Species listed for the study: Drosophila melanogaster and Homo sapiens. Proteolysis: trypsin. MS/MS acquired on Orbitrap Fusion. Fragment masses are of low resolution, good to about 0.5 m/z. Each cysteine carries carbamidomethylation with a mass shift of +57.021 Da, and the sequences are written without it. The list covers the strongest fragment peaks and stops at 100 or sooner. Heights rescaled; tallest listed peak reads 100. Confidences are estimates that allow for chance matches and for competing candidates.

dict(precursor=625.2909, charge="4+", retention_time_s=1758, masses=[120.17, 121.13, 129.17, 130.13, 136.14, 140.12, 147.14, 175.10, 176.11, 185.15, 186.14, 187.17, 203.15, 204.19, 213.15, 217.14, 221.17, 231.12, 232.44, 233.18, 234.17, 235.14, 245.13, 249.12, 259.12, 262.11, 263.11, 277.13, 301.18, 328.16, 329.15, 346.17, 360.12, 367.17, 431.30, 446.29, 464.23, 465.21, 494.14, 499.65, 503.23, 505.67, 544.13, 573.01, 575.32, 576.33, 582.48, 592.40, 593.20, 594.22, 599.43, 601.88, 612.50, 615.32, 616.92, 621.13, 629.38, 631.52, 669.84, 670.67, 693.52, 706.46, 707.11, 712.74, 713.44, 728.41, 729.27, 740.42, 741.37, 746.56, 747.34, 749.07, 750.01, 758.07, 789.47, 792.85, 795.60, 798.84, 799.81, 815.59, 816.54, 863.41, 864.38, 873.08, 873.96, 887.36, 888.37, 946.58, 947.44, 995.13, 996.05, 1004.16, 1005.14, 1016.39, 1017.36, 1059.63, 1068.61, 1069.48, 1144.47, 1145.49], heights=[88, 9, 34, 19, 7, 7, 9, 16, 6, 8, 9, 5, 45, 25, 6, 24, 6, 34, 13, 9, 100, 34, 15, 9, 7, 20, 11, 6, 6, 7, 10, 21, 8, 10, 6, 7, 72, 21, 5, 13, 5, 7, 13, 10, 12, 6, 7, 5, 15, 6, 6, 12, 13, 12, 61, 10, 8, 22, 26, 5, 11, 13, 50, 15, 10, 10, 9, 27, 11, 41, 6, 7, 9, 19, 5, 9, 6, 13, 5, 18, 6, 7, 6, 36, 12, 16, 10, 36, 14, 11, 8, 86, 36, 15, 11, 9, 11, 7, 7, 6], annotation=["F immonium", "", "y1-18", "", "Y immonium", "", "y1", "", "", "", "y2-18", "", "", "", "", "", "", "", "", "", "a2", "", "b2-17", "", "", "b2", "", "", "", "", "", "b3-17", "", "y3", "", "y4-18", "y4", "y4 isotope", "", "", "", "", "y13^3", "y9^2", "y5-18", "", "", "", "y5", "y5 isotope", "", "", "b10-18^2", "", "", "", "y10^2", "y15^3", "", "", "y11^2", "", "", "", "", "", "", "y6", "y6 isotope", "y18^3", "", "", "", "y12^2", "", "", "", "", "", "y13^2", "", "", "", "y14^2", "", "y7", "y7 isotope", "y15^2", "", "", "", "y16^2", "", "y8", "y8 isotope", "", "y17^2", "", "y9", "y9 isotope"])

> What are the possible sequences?
NFTEDFDDEKLKEFFEPYGK
Assignment confidence: 99%
Not ruled out: none in contention

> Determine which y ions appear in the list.
y1, y3, y4, y5, y6, y7, y8, y9, y10, y11, y12, y13, y14, y15, y16, y17 and y18.